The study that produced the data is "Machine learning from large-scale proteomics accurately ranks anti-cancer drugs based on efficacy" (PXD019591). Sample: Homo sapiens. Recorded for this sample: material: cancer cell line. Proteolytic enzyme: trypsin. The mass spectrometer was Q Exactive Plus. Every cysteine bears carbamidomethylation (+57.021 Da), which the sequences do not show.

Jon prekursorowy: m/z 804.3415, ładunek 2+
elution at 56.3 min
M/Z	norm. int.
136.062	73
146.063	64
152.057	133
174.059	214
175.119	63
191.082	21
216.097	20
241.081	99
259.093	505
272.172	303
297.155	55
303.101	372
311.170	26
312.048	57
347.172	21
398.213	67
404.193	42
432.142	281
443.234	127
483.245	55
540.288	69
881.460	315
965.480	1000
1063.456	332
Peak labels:
146.063	a1
174.059	b1
175.119	y1
241.081	internal EE-H2O
259.093	internal EE
272.172	y2
297.155	internal PAQ
303.101	b2
398.213	y4-H3PO4
432.142	b3
483.245	y10-H3PO4^2
540.288	y6-H3PO4
965.480	y10-H3PO4
1063.456	y10
Top hit: (+42.01)-MEEIPAQEAAGS(+79.97)PR
Assignment confidence: 0.99
Mods: acetylation on the N-terminus and phosphorylation on S12
Formula: C63H103N18O27PS
Monoisotopic mass: 1606.6698 Da
Precursor mass error: -0.9 ppm
Bond coverage: 6 of 13
Source protein: Zinc finger protein 655 (ZNF655, Q8N720)
Observed mass: 1606.668 Da